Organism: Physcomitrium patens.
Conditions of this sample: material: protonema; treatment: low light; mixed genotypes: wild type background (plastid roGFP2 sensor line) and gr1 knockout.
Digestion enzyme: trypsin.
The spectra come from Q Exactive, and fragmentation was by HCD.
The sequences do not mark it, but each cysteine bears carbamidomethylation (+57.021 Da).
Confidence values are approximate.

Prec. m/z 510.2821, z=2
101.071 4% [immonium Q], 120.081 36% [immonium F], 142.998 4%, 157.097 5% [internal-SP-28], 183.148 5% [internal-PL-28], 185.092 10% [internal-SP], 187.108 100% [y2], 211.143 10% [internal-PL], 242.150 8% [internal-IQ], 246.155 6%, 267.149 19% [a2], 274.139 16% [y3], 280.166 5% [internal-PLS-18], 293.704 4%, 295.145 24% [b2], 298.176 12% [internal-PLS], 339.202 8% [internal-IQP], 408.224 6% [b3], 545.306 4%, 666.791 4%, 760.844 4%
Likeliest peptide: FFIQPLSPA (secure)
Modifications: none; Monoisotopic mass: 1018.5488 Da; Explained intensity: 91%; Bond coverage: 4 of 8; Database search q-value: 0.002; From protein: Uncharacterized protein (LOC112282949, A9S1E8); Taxon: Physcomitrium patens; Order taken from the database: Q4-L6, P8-A9